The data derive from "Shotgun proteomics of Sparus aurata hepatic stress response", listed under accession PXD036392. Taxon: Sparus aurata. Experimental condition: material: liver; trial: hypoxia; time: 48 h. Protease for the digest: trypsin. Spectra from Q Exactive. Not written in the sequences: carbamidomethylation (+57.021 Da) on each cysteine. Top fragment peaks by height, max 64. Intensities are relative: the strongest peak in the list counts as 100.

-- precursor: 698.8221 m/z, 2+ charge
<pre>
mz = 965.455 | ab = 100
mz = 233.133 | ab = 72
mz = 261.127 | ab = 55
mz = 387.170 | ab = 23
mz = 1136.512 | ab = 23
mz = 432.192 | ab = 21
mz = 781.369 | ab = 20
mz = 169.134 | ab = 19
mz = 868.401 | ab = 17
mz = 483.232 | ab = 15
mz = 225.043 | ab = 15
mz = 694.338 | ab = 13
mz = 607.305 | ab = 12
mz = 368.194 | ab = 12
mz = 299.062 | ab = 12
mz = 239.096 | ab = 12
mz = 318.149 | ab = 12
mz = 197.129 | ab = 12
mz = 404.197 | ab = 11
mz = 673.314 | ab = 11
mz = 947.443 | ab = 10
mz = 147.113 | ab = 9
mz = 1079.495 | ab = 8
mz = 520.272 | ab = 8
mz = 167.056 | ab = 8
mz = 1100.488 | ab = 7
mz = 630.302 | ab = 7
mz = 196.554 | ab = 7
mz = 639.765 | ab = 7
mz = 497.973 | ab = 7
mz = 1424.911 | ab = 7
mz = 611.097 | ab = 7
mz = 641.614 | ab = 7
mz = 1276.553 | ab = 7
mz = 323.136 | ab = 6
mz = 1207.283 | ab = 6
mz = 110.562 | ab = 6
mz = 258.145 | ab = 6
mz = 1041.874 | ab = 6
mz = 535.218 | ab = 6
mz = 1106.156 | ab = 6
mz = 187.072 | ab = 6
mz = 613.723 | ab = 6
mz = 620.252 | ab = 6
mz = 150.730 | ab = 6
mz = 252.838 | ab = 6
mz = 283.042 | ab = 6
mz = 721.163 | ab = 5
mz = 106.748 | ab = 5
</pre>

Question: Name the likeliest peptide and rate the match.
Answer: M[Oxidation]LGNPSSSSGSTQK
Certainty: confident, 99%
Could also be: none

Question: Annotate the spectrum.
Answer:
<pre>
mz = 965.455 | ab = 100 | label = y10
mz = 233.133 | ab = 72 | label = a2
mz = 261.127 | ab = 55 | label = b2
mz = 387.170 | ab = 23 | label = unknown
mz = 1136.512 | ab = 23 | label = y12
mz = 432.192 | ab = 21 | label = b4
mz = 781.369 | ab = 20 | label = y8
mz = 169.134 | ab = 19 | label = unknown
mz = 868.401 | ab = 17 | label = y9
mz = 483.232 | ab = 15 | label = y10++
mz = 225.043 | ab = 15 | label = unknown
mz = 694.338 | ab = 13 | label = y7
mz = 607.305 | ab = 12 | label = y6
mz = 368.194 | ab = 12 | label = b4-CH4SO
mz = 299.062 | ab = 12 | label = unknown
mz = 239.096 | ab = 12 | label = unknown
mz = 318.149 | ab = 12 | label = b3
mz = 197.129 | ab = 12 | label = b2-CH4SO
mz = 404.197 | ab = 11 | label = a4
mz = 673.314 | ab = 11 | label = unknown
mz = 947.443 | ab = 10 | label = y10-H2O
mz = 147.113 | ab = 9 | label = y1
mz = 1079.495 | ab = 8 | label = y11
mz = 520.272 | ab = 8 | label = y5
mz = 167.056 | ab = 8 | label = unknown
mz = 1100.488 | ab = 7 | label = unknown
mz = 630.302 | ab = 7 | label = unknown
mz = 196.554 | ab = 7 | label = unknown
mz = 639.765 | ab = 7 | label = unknown
mz = 497.973 | ab = 7 | label = unknown
mz = 1424.911 | ab = 7 | label = unknown
mz = 611.097 | ab = 7 | label = unknown
mz = 641.614 | ab = 7 | label = unknown
mz = 1276.553 | ab = 7 | label = unknown
mz = 323.136 | ab = 6 | label = unknown
mz = 1207.283 | ab = 6 | label = unknown
mz = 110.562 | ab = 6 | label = unknown
mz = 258.145 | ab = 6 | label = y2-NH3
mz = 1041.874 | ab = 6 | label = unknown
mz = 535.218 | ab = 6 | label = unknown
mz = 1106.156 | ab = 6 | label = unknown
mz = 187.072 | ab = 6 | label = unknown
mz = 613.723 | ab = 6 | label = unknown
mz = 620.252 | ab = 6 | label = unknown
mz = 150.730 | ab = 6 | label = unknown
mz = 252.838 | ab = 6 | label = unknown
mz = 283.042 | ab = 6 | label = unknown
mz = 721.163 | ab = 5 | label = unknown
mz = 106.748 | ab = 5 | label = unknown
</pre>

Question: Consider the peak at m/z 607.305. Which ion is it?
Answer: m/z 607.305 is y6: the last 6 residues (SGSTQK), charge 1+.

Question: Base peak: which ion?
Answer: m/z 965.455 is labelled y10, which refers to the last 10 residues (PSSSSGSTQK), charge 1+.

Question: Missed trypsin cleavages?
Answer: No missed sites.

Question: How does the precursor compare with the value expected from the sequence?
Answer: The error is -0.3 ppm relative to the theoretical m/z of 698.8223.